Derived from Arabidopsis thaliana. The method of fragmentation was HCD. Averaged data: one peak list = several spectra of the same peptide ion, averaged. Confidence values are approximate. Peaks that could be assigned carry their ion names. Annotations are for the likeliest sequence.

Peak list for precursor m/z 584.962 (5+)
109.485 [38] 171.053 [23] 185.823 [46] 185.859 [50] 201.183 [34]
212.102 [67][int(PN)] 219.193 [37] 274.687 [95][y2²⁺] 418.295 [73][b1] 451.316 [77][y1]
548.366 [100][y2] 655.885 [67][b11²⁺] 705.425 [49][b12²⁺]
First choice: [iTRAQ8plex]-LLSGVTIAHGGVLPNINSVLLPK[iTRAQ8plex]
Confidence: tentative